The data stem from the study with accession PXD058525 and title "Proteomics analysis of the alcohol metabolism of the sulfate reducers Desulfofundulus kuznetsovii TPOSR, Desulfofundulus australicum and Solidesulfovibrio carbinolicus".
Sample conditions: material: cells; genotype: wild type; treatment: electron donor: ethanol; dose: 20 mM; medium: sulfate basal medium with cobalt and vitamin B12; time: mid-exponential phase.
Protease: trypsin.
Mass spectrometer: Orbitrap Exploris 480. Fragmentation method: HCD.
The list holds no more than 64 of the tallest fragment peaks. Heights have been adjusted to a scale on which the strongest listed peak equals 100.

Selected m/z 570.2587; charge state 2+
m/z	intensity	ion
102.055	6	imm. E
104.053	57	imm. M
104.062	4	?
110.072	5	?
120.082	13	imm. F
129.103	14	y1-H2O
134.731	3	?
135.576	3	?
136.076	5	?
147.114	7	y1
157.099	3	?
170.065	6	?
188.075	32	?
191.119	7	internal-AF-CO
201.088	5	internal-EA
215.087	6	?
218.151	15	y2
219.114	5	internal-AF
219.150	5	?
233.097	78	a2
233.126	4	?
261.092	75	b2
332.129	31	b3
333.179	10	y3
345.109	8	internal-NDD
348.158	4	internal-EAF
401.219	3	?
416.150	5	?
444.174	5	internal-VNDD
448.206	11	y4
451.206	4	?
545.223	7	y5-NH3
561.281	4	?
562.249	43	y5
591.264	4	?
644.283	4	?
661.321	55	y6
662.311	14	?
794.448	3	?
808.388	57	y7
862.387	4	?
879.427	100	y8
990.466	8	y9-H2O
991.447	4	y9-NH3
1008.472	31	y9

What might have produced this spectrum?
MEAFVNDDAK - high, 99%